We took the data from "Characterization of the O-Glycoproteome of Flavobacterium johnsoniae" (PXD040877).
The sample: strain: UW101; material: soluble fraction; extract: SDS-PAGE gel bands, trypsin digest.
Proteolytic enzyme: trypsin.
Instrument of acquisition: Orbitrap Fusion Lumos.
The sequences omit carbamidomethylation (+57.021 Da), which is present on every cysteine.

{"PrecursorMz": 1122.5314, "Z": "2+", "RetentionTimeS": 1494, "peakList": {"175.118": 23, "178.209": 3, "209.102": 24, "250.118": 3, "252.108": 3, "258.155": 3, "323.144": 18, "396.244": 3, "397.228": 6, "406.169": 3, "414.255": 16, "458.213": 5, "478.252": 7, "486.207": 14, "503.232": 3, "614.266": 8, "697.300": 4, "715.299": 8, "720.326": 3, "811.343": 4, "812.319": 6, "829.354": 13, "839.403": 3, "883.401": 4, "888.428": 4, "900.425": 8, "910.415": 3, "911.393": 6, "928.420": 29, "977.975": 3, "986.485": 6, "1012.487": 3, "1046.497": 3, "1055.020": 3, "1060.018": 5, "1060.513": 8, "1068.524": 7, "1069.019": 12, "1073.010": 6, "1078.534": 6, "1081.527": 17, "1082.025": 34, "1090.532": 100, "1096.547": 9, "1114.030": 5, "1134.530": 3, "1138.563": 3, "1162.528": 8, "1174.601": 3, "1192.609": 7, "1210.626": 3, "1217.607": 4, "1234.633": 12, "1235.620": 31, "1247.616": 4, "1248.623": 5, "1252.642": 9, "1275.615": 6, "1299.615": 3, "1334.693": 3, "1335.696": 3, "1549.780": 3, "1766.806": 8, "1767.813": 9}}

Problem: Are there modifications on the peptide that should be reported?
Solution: Yes, it bears oxidation on M17.

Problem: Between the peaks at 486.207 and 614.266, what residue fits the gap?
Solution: That is a gap of 128.059, so it matches glutamine (Q) (residue mass 128.059).

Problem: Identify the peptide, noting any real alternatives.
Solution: {"AHNYQTNVPHIFTAGDM[+15.9949]RR": 0.99}

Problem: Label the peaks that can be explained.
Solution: 175.118 = y1 | 209.102 = b2 | 323.144 = b3 | 406.169 = int. NYQ | 414.255 = y3-CH4SO | 458.213 = a4 | 478.252 = y3 | 486.207 = b4 | 614.266 = b5 | 697.300 = b6-H2O | 811.343 = b7-H2O | 812.319 = b7-NH3 | 829.354 = b7 | 900.425 = a8 | 910.415 = b8-H2O | 911.393 = b8-NH3 | 928.420 = b8 | 1090.532 = prec-CH4SO 2+ | 1134.530 = a10 | 1162.528 = b10 | 1247.616 = a11 | 1248.623 = a11 13C | 1252.642 = y11-CH4SO | 1275.615 = b11 | 1299.615 = y11-NH3 | 1766.806 = b16 | 1767.813 = b16 13C

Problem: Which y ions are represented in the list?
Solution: y1 and y3.

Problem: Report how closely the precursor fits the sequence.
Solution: The calculated m/z is 1122.5400, so the error is -7.6 ppm.